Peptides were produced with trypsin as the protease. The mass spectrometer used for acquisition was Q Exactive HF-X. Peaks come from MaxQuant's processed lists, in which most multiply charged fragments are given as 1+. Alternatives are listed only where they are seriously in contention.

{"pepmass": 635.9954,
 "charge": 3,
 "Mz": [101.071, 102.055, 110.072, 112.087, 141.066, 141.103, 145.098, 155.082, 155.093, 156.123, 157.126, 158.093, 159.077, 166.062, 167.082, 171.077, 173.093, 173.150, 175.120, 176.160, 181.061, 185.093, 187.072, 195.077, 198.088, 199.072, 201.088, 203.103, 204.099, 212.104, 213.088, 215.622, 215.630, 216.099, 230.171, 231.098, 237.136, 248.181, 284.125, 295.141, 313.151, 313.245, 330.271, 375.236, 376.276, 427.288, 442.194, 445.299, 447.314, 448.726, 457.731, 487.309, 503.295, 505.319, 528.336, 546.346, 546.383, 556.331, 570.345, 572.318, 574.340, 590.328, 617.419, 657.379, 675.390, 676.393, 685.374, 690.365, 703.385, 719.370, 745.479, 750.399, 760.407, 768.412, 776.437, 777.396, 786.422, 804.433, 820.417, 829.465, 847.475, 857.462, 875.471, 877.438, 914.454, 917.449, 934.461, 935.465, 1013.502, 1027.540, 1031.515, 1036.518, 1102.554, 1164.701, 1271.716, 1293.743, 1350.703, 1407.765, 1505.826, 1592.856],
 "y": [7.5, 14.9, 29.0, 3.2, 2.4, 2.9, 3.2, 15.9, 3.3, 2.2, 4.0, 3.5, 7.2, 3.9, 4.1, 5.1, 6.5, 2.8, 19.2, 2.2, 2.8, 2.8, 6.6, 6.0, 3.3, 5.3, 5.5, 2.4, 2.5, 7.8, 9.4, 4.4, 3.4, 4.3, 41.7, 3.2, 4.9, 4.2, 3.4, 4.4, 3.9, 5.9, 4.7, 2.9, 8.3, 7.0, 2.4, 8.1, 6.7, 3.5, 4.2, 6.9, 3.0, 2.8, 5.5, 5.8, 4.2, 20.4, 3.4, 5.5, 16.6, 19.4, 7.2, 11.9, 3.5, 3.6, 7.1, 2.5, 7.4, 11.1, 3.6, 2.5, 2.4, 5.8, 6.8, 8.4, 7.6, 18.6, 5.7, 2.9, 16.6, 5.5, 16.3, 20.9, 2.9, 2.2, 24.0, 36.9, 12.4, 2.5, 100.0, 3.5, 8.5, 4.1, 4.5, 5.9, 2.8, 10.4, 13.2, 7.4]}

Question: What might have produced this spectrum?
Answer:
1. ESK(+229.16)ETAPGGTESQSLR 99%

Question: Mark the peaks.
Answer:
Imm-Q	101.071
a1	102.055
Imm-R-NH3	112.087
int. GT-H2O	141.066
int. TA-CO	145.098
int. PG	155.082
y1-NH3	158.093
int. GT	159.077
int. TA	173.093
y1	175.120
int. SQ-H2O	198.088
b2-H2O	199.072
int. ET-CO	203.103
int. PGG	212.104
int. ET-H2O	213.088
int. SQ	216.099
whole tag	230.171
int. ET	231.098
int. PGGT	313.151
y3	375.236
int. SK(+229.16)-H2O	427.288
int. PGGTE	442.194
int. SK(+229.16)	445.299
int. K(+229.16)E	487.309
y4	503.295
a3	546.346
b3-H2O	556.331
y5-H2O	572.318
b3	574.340
y5	590.328
a4	675.390
b4-H2O	685.374
b4	703.385
y6	719.370
a5	776.437
b5-H2O	786.422
b5	804.433
y7	820.417
a6	847.475
b6-H2O	857.462
b6	875.471
y8	877.438
y9	934.461
y10-H2O	1013.502
y10	1031.515
y11	1102.554